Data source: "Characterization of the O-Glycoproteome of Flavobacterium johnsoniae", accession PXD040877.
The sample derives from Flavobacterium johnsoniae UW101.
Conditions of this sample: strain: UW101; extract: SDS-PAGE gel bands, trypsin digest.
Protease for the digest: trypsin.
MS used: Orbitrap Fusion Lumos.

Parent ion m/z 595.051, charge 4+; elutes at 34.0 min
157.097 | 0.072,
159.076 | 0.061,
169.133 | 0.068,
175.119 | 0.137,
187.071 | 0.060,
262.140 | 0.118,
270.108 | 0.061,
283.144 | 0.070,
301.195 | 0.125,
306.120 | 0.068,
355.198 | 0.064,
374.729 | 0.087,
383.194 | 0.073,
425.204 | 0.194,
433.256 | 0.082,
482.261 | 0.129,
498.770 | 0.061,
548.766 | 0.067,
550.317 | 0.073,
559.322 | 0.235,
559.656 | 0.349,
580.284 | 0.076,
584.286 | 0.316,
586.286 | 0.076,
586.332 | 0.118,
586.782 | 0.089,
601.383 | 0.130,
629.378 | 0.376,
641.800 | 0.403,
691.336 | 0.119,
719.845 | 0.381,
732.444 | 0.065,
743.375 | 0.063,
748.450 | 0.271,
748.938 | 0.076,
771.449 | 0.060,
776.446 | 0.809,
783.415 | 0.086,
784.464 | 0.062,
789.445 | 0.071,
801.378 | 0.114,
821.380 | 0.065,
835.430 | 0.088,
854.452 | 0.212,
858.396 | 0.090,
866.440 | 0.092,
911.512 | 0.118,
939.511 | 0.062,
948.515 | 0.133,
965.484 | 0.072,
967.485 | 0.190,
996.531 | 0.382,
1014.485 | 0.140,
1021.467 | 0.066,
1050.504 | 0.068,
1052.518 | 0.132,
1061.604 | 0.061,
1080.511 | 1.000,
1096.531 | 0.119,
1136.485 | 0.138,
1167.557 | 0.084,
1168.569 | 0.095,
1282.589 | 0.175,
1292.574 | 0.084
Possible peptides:
1. LYRPVFYGVDAETGRLDYDK: almost certain
Modified residues: none
Formula: C109H161N27O33
Explained intensity: 51%
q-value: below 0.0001
From protein: Serine hydroxymethyltransferase (glyA, A5FEF4)
Protein positions: 131-150
Protein's organism: Flavobacterium johnsoniae
Observed mass: 2376.175 Da
Interpreted peaks:
776.446 b6
641.800 y11++
996.531 b8
719.845 y13++
629.378 b5
584.286 y10++
748.450 a6
425.204 y3
967.485 y8
1282.589 y11
601.383 a5
1096.531 y9
691.336 y12++
911.512 a7
262.140 y2
801.378 y14++
1168.569 y10 13C
866.440 y7
1167.557 y10
433.256 b3
157.097 GV internal
548.766 y9++
939.511 b7
159.076 TG internal
498.770 b8++
187.071 DA internal